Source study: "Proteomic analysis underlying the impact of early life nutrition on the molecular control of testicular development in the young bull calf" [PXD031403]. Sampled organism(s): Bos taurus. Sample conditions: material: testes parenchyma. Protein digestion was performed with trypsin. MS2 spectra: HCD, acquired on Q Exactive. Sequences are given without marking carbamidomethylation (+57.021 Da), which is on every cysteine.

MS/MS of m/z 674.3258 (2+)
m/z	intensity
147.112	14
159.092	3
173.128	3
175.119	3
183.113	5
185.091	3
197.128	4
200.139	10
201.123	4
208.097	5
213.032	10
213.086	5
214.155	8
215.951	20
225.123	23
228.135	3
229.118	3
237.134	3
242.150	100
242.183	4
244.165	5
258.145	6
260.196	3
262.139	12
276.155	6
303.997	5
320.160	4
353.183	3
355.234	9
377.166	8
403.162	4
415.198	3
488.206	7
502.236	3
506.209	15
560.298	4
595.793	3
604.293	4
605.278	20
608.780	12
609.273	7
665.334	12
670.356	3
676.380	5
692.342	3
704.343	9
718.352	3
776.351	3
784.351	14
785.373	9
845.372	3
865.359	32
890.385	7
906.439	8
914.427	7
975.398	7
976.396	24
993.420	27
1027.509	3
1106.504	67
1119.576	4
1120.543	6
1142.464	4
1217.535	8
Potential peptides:
  LQIQ[Deamidated]CVVEDDK | possible
Peak labels:
147.112 y1
201.123 int. VE-CO
214.155 a2
225.123 b2-NH3
229.118 int. VE
242.150 b2
262.139 y2
355.234 b3
377.166 y3
403.162 int. IQ[Deamidated]C
502.236 int. IQ[Deamidated]CV
506.209 y4
605.278 y5
608.780 y10-H2O++
609.273 y10-NH3++
704.343 y6
976.396 y8-NH3
993.420 y8
1106.504 y9
1217.535 y10-NH3